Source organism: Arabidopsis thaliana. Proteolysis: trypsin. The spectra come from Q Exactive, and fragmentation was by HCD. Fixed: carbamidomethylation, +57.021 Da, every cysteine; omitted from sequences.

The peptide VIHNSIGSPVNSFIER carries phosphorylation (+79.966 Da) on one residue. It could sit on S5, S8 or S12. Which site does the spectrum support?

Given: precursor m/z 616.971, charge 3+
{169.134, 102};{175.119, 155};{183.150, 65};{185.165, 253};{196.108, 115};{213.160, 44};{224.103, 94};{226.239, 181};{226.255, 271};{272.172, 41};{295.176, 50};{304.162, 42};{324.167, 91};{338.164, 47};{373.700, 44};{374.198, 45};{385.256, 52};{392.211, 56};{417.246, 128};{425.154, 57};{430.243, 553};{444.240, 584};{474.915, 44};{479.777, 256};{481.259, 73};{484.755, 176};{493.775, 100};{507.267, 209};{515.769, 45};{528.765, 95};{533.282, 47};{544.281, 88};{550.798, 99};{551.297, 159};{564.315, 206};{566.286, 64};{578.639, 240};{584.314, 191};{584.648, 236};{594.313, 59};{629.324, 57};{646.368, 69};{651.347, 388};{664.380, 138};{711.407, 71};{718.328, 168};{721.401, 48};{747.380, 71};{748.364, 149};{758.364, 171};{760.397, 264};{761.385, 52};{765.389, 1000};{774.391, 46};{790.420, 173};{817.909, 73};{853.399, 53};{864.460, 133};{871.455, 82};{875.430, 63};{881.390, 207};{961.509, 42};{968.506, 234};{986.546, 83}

The modification must be on S8, not on S5, to fit b5 at 551.297, b6 at 664.380 and b7 at 721.401. Localization to S8 is in line with y5 at 651.347, y6 at 765.389 and y7 at 864.460; localization to S12 is not. The modification is assigned to S8: VIHNSIGS(ph)PVNSFIER.

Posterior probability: 0.99
Explained peaks:
175.12: y1
185.17: a2
213.16: b2
304.16: y2
417.25: y3
444.24: b9-H3PO4++
481.26: y8++
493.78: b10-H3PO4++
515.77: y9-H3PO4++
533.28: b5-H2O
544.28: y10-H3PO4++
550.80: b11-H3PO4++
551.30: b5
564.32: y4
584.31: prec-H3PO4+++
584.65: prec-H3PO4+++ iso1
594.31: b12-H3PO4++
646.37: b6-H2O
651.35: y5
664.38: b6
721.40: b7
747.38: y6-H2O
748.36: y6-NH3
765.39: y6
790.42: b8-H3PO4
864.46: y7
961.51: y8
986.55: b10-H3PO4